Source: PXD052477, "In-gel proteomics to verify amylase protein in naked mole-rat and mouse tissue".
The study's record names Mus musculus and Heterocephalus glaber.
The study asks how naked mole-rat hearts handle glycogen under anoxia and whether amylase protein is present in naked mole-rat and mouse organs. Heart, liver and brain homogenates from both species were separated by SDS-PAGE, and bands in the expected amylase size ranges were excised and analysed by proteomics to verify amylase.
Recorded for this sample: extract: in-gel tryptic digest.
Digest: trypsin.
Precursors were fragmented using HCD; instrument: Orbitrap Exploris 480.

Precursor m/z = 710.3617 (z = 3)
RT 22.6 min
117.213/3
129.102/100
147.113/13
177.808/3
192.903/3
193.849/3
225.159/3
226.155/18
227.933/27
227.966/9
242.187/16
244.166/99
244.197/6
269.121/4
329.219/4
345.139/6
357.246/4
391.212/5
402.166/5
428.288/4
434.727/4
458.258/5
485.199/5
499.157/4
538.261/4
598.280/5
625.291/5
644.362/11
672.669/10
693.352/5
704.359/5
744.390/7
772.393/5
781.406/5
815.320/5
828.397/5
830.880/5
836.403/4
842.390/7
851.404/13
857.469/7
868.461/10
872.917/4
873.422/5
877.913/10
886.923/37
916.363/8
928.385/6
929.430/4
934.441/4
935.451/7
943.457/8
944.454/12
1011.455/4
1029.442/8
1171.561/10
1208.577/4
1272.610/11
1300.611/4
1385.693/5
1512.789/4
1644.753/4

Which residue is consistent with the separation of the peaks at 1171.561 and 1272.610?
Observed 101.049, residue mass 101.048, matched to threonine (T).

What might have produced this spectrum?
LKSEQGTLTSSESHSEAIPK [0.99]

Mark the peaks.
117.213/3 unassigned
129.102/100 y1-18
147.113/13 y1
177.808/3 unassigned
192.903/3 unassigned
193.849/3 unassigned
225.159/3 b2-17
226.155/18 y2-18
227.933/27 unassigned
227.966/9 unassigned
242.187/16 b2
244.166/99 y2
244.197/6 unassigned
269.121/4 unassigned
329.219/4 b3
345.139/6 int. SEQ
357.246/4 y3
391.212/5 y7^2+
402.166/5 int. SEQG
428.288/4 y4
434.727/4 y8^2+
458.258/5 b4
485.199/5 unassigned
499.157/4 unassigned
538.261/4 unassigned
598.280/5 unassigned
625.291/5 unassigned
644.362/11 y6
672.669/10 y19^3+
693.352/5 y13^2+
704.359/5 p-18^3+
744.390/7 b7
772.393/5 y15^2+
781.406/5 unassigned
815.320/5 unassigned
828.397/5 unassigned
830.880/5 unassigned
836.403/4 y16^2+
842.390/7 b16-18^2+
851.404/13 b16^2+
857.469/7 b8
868.461/10 y8
872.917/4 unassigned
873.422/5 unassigned
877.913/10 b17-18^2+
886.923/37 b17^2+
916.363/8 unassigned
928.385/6 unassigned
929.430/4 unassigned
934.441/4 b18-18^2+
935.451/7 y18-18^2+
943.457/8 b18^2+
944.454/12 y18^2+
1011.455/4 unassigned
1029.442/8 unassigned
1171.561/10 y11
1208.577/4 unassigned
1272.610/11 y12
1300.611/4 unassigned
1385.693/5 y13
1512.789/4 unassigned
1644.753/4 unassigned